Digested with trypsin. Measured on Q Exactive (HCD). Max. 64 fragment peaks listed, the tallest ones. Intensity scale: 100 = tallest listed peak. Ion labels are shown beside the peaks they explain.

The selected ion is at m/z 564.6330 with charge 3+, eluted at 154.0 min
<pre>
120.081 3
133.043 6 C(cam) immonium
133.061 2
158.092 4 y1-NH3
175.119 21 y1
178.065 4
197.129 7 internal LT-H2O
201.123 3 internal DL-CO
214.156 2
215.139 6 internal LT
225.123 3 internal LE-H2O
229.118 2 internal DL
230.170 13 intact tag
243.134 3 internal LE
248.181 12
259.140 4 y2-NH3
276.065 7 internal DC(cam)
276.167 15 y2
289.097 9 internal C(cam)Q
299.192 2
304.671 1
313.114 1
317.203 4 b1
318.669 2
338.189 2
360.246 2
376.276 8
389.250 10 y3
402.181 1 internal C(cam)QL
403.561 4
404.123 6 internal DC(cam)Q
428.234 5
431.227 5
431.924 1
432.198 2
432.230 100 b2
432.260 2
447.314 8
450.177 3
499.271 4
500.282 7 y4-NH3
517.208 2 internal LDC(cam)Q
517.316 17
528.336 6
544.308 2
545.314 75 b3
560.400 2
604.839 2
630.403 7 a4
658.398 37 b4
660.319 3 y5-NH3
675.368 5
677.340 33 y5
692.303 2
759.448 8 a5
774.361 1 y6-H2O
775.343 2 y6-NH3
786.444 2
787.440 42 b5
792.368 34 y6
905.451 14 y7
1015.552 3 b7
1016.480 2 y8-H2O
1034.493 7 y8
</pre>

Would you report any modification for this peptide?
Yes, the following: a TMT 6/10/11-plex tag on the N-terminus and carbamidomethylation on C8.

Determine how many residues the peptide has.
It has 12 residues.

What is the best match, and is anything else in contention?
(tmt)-SDLLELDC(cam)QLTR [0.99]